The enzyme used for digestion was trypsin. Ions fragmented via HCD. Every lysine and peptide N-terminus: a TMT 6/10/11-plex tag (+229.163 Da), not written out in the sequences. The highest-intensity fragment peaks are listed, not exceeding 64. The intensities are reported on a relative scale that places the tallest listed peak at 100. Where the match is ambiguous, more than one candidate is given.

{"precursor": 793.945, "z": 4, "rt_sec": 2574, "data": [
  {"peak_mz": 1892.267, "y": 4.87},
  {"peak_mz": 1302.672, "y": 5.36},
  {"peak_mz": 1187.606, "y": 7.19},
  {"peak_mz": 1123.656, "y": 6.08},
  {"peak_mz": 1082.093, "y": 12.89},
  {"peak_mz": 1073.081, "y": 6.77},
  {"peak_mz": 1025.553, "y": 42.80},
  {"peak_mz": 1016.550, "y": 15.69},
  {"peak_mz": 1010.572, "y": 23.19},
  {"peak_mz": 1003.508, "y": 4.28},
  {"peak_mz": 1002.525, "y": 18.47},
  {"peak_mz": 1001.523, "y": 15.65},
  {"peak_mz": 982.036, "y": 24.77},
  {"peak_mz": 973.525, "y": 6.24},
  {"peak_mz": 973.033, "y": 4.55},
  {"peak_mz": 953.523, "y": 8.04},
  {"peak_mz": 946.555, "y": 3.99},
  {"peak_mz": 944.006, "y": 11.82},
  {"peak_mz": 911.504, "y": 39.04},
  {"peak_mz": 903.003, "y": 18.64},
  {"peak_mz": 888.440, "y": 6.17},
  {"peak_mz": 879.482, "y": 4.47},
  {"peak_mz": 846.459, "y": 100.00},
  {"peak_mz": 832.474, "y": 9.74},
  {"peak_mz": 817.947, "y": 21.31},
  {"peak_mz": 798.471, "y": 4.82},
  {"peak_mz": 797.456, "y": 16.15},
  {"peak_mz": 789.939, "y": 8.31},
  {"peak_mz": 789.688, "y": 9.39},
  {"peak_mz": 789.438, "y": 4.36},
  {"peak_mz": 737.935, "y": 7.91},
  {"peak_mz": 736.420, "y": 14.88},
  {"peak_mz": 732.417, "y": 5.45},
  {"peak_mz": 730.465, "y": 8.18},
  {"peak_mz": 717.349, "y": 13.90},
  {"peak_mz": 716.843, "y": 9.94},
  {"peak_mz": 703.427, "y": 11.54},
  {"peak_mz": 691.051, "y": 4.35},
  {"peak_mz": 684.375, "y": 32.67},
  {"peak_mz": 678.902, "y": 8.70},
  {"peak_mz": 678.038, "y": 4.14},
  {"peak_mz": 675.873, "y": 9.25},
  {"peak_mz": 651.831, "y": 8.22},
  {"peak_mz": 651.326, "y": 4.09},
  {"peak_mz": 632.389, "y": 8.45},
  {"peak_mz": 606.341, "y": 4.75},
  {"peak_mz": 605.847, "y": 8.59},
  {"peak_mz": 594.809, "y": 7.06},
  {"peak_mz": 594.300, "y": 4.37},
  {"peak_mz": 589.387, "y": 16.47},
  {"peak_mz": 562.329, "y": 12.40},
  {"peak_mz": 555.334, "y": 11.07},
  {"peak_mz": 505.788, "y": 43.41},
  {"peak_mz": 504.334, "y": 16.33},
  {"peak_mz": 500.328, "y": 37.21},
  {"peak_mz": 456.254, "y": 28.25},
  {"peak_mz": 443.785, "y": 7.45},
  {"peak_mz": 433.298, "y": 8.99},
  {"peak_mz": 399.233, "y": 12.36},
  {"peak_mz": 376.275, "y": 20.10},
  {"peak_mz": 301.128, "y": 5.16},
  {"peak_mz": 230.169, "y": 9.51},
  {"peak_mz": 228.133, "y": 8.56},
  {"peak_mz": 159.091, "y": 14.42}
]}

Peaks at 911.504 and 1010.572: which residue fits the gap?
The gap is 99.068, which matches valine (V), residue mass 99.068.

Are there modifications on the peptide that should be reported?
None to report.

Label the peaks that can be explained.
  376.275 y1 +K
  730.465 y5
  443.785 y6^2 +R
  500.328 y7^2 +I
  678.902 y10^2 +EID
  736.420 y11^2 +D
  817.947 y12^2 +Y
  846.459 y13^2 +G
  903.003 y14^2 +L
  953.523 y15^2 +T
  982.036 y16^2 +G
  1025.553 y17^2 +S
  1082.093 y18^2 +L
  555.334 b3 +DPI
  684.375 b4 +E
  797.456 b5 +L
  911.504 b6 +N
  1010.572 b7 +V
  1123.656 b8 +L
  973.033 y16-18^2
  973.525 y16-17^2
  1016.550 y17-18^2
  1073.081 y18-18^2
  789.438 precursor-18^4
  789.688 precursor-17^4
  228.133 int(LN)
  230.169 tag ion
  789.939 precursor-17^4+i

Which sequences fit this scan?
DPIELNVLSGTLGYDEIDIRPLGSK
ID confidence: 0.99

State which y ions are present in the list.
y1, y5, y6, y7, y10, y11, y12, y13, y14, y15, y16, y17 and y18.

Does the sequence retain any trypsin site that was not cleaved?
No missed cleavages.

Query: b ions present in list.
b3, b4, b5, b6, b7 and b8.

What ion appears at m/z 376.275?
m/z 376.275 is identified as y1, representing the last residue (K), charge 1+.